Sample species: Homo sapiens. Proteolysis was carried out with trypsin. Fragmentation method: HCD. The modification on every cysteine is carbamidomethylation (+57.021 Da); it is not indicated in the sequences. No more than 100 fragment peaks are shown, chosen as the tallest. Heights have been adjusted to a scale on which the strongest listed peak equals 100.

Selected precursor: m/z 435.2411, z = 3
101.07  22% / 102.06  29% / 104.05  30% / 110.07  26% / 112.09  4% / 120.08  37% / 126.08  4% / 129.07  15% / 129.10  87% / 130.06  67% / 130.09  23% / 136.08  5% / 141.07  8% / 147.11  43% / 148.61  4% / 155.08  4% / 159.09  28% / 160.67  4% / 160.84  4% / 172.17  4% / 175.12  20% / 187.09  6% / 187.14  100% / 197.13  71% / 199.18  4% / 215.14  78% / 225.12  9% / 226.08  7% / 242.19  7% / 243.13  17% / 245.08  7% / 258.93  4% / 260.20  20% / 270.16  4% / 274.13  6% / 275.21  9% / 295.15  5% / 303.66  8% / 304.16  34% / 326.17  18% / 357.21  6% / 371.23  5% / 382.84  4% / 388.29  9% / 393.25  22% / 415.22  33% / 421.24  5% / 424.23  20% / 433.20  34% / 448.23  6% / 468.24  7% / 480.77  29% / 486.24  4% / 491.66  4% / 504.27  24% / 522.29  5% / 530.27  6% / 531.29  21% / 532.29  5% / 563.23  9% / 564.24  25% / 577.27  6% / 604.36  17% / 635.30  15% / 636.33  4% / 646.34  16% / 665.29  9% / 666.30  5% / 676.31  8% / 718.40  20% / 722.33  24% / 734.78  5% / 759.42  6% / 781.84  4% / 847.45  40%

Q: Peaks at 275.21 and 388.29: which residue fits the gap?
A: Difference 113.08, in line with leucine or isoleucine (L/I) (residue mass 113.08).

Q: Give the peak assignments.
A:
ion	m/z
a1	102.06
y1-H2O	129.10
y1-NH3	130.09
y1	147.11
a2	215.14
b2-H2O	225.12
b2	243.13
y2	275.21
b3-H2O	326.17
int(ELK)	371.23
y3	388.29
y7-H2O²⁺	415.22
y7²⁺	424.23
y8²⁺	480.77
y9-H2O²⁺	522.29
y9²⁺	531.29
y5	604.36
y6	718.40
y7	847.45

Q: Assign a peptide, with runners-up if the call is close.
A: ELTLENSELKK
Confidence: 0.99
Other possibilities: none

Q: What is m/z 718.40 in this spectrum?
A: m/z 718.40 is due to y6, that is, the last 6 residues (NSELKK), charge 1+.

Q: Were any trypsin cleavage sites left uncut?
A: After K10; 1 in total.

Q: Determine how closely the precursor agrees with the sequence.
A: The error is -1.2 ppm relative to the theoretical m/z of 435.2416.